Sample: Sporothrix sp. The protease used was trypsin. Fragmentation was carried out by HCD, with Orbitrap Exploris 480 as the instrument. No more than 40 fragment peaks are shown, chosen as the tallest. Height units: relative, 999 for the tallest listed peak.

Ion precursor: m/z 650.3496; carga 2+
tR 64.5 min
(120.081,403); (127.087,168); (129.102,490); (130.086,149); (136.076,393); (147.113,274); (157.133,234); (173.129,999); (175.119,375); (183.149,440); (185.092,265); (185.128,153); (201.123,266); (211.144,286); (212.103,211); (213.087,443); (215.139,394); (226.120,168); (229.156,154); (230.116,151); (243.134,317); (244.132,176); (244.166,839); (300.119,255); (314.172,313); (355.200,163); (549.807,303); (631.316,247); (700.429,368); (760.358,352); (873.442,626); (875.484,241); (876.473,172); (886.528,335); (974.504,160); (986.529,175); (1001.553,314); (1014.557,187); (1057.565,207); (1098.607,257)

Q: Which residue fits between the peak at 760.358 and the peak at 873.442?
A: A residue mass of 113.084, that of leucine or isoleucine (L/I), matches the observed gap of 113.084.

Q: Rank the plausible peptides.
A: ELALLEAEQQR, probability 0.99

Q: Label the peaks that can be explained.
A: 175.119 [y1] | 631.316 [y5] | 760.358 [y6] | 873.442 [y7] | 986.529 [y8] | 1057.565 [y9] | 243.134 [b2] | 314.172 [b3] | 215.139 [a2]
Probably mixed in: SLPDSVTIIEPK (2+, m/z 649.86): 147.113 [y1] | 201.123 [b2] | 244.166 [y2] | 700.429 [y6] | 886.528 [y8] | 1001.553 [y9] | 1098.607 [y10]